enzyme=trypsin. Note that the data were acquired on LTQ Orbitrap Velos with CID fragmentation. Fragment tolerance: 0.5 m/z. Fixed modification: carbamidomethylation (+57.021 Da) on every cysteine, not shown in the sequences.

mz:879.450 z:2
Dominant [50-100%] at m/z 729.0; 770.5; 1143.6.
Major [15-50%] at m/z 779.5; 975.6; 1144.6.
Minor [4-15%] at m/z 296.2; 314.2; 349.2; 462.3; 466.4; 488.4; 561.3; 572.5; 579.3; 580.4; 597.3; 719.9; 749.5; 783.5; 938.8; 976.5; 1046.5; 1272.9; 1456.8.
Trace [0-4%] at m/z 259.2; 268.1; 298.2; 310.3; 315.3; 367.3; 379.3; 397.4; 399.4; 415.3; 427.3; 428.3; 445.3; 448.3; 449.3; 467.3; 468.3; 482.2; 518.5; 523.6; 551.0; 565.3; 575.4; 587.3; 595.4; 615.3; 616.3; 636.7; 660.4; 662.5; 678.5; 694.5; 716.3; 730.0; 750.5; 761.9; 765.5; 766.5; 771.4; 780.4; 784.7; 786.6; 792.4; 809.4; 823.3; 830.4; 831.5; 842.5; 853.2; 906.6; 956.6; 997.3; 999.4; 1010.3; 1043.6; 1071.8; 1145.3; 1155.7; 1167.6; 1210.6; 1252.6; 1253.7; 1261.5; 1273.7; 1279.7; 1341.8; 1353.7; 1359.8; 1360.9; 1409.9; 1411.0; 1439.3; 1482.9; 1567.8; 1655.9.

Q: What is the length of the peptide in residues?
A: Its length is 17 residues.

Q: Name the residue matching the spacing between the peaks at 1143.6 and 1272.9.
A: The observed gap, 129.3, agrees with the residue mass of glutamate (E), 129.0.

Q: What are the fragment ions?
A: 349.2 y3 | 462.3 y4 | 488.4 y9^2 | 572.5 y11^2 | 597.3 b6-H2O | 615.3 b6 | 662.5 y6 | 729.0 y14^2 | 749.5 y7 | 750.5 y7 isotope | 770.5 y15-H2O^2 | 779.5 y15^2 | 783.5 b8 | 784.7 b8 isotope | 975.6 y9 | 976.5 y9 isotope | 1046.5 y10 | 1143.6 y11 | 1144.6 y11 isotope | 1272.9 y12 | 1273.7 y12 isotope | 1359.8 y13 | 1456.8 y14

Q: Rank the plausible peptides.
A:
* ISTPSEPAPESSILSSR [very strong]

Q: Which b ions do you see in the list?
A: b6 and b8.

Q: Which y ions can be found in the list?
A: y3, y4, y6, y7, y9, y10, y11, y12, y13, y14 and y15.

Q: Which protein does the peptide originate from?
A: Calmin (CLMN, A0A8D1V7X1), residues 395 to 411.